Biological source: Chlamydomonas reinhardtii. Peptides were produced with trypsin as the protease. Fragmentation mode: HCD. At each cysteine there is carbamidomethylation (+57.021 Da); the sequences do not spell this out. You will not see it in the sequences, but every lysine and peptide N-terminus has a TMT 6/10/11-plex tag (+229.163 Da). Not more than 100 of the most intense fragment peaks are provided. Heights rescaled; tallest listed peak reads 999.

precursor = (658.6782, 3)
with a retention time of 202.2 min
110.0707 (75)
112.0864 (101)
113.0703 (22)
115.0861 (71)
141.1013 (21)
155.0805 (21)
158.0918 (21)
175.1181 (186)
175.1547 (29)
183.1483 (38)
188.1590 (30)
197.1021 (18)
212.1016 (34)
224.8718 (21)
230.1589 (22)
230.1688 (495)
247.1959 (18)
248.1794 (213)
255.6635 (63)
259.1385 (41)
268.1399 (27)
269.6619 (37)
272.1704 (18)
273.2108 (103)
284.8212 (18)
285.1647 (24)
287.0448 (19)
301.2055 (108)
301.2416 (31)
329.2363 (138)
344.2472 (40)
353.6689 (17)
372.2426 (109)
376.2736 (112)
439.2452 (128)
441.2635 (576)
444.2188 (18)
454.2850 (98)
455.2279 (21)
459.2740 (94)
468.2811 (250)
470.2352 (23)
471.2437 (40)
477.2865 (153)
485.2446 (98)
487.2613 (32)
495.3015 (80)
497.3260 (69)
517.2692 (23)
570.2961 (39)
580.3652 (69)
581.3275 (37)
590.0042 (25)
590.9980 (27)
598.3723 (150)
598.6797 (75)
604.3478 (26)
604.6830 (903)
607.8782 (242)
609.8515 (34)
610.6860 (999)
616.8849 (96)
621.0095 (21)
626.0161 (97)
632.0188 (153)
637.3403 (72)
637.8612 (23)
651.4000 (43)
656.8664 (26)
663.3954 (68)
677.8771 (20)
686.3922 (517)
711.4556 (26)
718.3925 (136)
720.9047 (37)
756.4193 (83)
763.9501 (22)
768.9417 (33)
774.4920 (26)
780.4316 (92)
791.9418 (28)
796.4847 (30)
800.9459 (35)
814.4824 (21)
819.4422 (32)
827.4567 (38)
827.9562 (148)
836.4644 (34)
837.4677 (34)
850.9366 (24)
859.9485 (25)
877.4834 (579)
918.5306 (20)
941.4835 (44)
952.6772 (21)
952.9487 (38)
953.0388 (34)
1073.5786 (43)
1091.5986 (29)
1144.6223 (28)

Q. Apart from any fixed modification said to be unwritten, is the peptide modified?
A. Yes; phosphorylation on S3 and oxidation on M12.

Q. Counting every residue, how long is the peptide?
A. Residue count: 16.

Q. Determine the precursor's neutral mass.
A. Take the m/z, subtract 1.00728, multiply what remains by 3, and you get 1973.013 Da.

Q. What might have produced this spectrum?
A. AAS[Phospho]PLAGRPPIM[Oxidation]PNTR (high)

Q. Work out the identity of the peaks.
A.
112.0864 → imm(R-NH3)
158.0918 → y(1)-NH3
175.1181 → y(1)
230.1688 → cleaved tag
259.1385 → y(2)-NH3
273.2108 → a(1)
301.2055 → b(1)
344.2472 → a(2)
372.2426 → b(2)
439.2452 → y(8)-CH4SO++
441.2635 → b(3)-H3PO4
468.2811 → b(8)-H3PO4++
470.2352 → y(4)-NH3
471.2437 → y(8)++
487.2613 → y(4)
517.2692 → b(8)++
570.2961 → y(5)-CH4SO
626.0161 → prec-H3PO4+++
637.3403 → prec-CH4SO+++
651.4000 → b(5)-H3PO4
686.3922 → y(13)-CH4SO++
718.3925 → y(13)++
780.4316 → y(7)-CH4SO
800.9459 → b(14)-H3PO4++
877.4834 → y(8)-CH4SO
941.4835 → y(8)

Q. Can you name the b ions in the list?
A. b1, b2 and b8.

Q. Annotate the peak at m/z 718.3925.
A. m/z 718.3925, ion y(13)++, the last 13 residues (PLAGRPPIMPNTR), charge 2+.

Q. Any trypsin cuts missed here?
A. Count: 0.

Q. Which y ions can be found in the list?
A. y1, y4, y8 and y13.